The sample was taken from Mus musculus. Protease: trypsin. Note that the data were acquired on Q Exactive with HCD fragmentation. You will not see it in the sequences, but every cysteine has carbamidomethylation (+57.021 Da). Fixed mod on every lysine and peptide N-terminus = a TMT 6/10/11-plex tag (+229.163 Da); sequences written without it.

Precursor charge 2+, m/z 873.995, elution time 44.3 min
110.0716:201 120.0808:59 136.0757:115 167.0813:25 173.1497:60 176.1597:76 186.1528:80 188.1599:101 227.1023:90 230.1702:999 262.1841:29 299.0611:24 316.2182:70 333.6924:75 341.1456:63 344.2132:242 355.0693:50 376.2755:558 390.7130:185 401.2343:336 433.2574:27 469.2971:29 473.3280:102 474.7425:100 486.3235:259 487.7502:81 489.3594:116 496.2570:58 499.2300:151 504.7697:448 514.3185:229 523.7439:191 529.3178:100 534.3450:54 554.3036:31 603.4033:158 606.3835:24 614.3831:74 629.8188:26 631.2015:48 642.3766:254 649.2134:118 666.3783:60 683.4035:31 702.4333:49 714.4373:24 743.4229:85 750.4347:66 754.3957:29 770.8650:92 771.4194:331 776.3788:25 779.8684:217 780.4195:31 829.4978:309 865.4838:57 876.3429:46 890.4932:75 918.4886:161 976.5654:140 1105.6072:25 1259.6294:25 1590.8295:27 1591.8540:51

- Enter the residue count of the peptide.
  11 residues.

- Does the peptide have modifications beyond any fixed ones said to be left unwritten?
  No, nothing to report.

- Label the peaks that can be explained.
  376.2755: y_1 | 489.3594: y_2 | 603.4033: y_3 | 829.4978: y_5 | 976.5654: y_6 | 1105.6072: y_7 | 344.2132: b_1 | 401.2343: b_2 | 514.3185: b_3 | 642.3766: b_4 | 771.4194: b_5 | 918.4886: b_6 | 714.4373: y_4-H2O | 754.3957: b_5-NH3 | 316.2182: a_1 | 486.3235: a_3 | 614.3831: a_4 | 743.4229: a_5 | 890.4932: a_6 | 865.4838: precursor-NH3²⁺ | 227.1023: internal-PE | 341.1456: internal-PEN | 120.0808: imm F | 230.1702: cleaved tag

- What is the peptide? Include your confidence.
  NGIQEFPENIK
Reliability: 99%